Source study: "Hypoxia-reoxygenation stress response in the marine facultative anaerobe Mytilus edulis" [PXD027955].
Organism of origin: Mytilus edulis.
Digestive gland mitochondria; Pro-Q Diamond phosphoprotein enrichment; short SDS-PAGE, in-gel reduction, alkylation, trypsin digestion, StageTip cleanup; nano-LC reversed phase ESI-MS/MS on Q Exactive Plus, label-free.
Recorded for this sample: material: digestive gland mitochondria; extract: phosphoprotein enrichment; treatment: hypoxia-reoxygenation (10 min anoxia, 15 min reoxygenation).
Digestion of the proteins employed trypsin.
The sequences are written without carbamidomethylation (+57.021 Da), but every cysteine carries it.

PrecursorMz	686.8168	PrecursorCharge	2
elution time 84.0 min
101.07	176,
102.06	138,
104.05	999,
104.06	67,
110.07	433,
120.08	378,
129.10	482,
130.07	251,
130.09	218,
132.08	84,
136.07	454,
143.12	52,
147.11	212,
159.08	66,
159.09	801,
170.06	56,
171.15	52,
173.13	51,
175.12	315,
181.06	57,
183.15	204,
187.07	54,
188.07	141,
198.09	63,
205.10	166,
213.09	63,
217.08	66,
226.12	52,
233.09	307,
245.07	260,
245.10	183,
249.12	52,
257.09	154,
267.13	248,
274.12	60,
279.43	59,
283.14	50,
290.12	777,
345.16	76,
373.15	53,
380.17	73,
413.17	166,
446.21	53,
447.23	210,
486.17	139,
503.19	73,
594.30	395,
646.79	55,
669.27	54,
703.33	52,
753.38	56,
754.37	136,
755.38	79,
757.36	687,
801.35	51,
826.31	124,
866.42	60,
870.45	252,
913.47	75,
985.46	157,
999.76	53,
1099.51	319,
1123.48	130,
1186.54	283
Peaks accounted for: y1+ = 175.12, y4+ = 447.23, y5+ = 594.30, y6+ = 757.36, y7+ = 870.45, y8+ = 985.46, y9+ = 1099.51, y10+ = 1186.54, b2+ = 274.12, b4+ = 503.19, b4-NH3+ = 486.17, imm. Q = 101.07, imm. F = 120.08, imm. Y = 136.07, imm. W = 159.09
Ranking:
1) WSNDIYFGSQR (0.99)
Mods: none; Calculated mass: 1371.6208 Da; Explained intensity: 39%; Backbone bonds with an ion: 8 of 10; Neutral mass: 1371.619 Da; Residues whose order the peaks leave open: G8-Q10